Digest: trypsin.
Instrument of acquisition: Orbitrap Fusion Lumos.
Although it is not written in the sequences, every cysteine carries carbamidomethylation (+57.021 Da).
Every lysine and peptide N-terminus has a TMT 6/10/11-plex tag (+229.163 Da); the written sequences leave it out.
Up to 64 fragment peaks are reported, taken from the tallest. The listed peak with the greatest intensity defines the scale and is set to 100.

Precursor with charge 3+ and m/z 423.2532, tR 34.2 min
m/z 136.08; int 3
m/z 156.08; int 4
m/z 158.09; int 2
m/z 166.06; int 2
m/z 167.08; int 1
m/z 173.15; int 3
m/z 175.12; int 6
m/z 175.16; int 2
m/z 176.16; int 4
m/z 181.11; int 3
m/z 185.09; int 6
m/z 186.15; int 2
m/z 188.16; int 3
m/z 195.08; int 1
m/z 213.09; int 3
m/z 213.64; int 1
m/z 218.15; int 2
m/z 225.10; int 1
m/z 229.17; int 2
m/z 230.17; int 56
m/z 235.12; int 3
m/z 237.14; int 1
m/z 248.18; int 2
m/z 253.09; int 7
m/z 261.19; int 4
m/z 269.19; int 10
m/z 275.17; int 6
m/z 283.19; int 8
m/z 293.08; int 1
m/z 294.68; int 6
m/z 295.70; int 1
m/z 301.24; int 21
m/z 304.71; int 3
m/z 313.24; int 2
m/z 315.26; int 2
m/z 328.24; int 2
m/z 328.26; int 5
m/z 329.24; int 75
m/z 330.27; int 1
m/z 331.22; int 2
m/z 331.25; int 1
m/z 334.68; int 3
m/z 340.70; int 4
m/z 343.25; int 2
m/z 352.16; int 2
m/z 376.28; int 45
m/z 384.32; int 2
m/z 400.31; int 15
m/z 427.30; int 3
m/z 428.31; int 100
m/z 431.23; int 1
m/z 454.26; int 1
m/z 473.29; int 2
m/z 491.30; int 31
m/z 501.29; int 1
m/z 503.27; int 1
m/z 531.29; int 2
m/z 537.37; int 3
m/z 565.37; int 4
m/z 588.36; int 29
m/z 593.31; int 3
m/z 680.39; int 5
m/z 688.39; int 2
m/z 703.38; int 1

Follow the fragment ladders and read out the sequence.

The precursor m/z of 423.2532 at charge 3+ translates to a neutral mass of 1266.738 Da.

Beginning at water plus a proton (19.018), read the y ions from the C-terminus:
y1 376.28: +357.26 = K(+229.16)
y2 491.30: +115.02 = D
y3 588.36: +97.06 = P
y4 703.38: +115.02 = D
Between the last y ion and the whole peptide (MH+): 564.37 = a gap, left open

b series, N-terminal residue first, counted from a proton (1.007):
b1 329.24: +328.23 = V with the terminal +229.16
b2 428.31: +99.07 = V
b3 565.37: +137.06 = H
b4 680.39: +115.02 = D
From the last b ion up to MH+ less water: 569.34 = a gap, left open

The match is the peptide VVHDPDK. Its calculated mass is 1266.734 Da.

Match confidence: 0.99
Assignments: 376.28 y1, 491.30 y2, 588.36 y3, 294.68 y3(2+), 703.38 y4, 329.24 b1, 428.31 b2, 565.37 b3, 283.19 b3(2+), 680.39 b4, 340.70 b4(2+), 473.29 y2-H2O, 301.24 a1, 400.31 a2, 537.37 a3, 185.09 DP-CO internal, 213.09 DP internal, 225.10 HD-CO internal, 237.14 VH internal, 253.09 HD internal, 352.16 VHD internal, 230.17 intact tag